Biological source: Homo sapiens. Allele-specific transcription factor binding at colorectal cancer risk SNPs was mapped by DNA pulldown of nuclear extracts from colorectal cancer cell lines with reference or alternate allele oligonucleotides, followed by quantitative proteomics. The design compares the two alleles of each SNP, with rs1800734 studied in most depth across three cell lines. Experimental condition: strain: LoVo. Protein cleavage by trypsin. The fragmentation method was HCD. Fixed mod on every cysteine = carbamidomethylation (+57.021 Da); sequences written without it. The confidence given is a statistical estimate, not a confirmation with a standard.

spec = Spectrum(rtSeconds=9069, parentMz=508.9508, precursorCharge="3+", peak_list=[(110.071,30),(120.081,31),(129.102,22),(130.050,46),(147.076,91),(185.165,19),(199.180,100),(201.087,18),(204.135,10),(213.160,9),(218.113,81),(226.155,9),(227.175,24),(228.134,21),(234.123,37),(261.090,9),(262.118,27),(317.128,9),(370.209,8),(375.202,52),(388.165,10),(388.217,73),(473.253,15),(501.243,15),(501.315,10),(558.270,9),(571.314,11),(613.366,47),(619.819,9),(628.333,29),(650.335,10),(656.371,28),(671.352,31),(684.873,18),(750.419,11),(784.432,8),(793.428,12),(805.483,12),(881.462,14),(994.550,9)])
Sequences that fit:
- [Carbamyl]-ILNFLMHPKPSGK - very high, 99%
Modifications: carbamylation on the N-terminus | Chemical formula: C70H113N19O17S | Calculated mass: 1523.8283 Da | Mass error: +1.5 ppm | Share of listed intensity explained: 36% | Backbone bonds with an ion: 9 of 12 | Protein: Protein DEK (DEK, P35659) | Organism: Homo sapiens
Explained peaks:
204.135,y2
388.217,y4
613.366,y6
750.419,y7
881.462,y8
994.550,y9
571.314,y10++
628.333,y11++
684.873,y12++
370.209,y4-H2O
619.819,y11-NH3++
129.102,a1
375.202,internal-LNF
110.071,imm H
120.081,imm F